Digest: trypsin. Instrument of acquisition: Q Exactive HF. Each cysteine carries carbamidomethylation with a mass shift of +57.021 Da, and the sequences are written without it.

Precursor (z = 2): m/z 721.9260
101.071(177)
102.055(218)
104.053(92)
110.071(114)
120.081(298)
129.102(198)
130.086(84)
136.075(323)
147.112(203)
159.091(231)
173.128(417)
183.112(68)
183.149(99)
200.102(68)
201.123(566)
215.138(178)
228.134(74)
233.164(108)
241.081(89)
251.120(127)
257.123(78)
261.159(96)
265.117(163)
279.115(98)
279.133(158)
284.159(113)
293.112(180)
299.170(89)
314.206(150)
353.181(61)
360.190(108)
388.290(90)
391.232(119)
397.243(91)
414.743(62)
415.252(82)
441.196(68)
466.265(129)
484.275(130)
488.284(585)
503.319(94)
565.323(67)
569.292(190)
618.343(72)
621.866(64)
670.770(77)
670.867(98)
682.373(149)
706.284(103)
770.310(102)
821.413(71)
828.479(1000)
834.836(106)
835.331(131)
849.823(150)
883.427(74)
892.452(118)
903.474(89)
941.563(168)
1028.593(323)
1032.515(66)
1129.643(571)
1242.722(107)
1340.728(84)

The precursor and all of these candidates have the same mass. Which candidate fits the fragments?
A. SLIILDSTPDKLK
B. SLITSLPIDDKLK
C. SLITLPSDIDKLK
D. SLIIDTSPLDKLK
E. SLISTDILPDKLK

B, sequence SLITSLPIDDKLK. Ion types: b and y; matched: 10 for A, 15 for B, 11 for C, 9 for D and 10 for E.

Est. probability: 0.99
Peak annotations: 828.48 y7, 1129.64 y10, 201.12 b2, 173.13 a2, 1028.59 y9, 147.11 y1, 129.10 y1-H2O, 569.29 int PIDDK, 215.14 int IT, 941.56 y8, 314.21 b3, 682.37 int PIDDKL, 484.28 b5-H2O, 1242.72 y11, 503.32 y4, 397.24 b4-H2O, 388.29 y3, 130.09 y1-NH3, 415.25 b4, 618.34 y5, 183.11 b2-H2O, 441.20 int PIDD, 565.32 y10 2+, 621.87 y11 2+, 414.74 y7 2+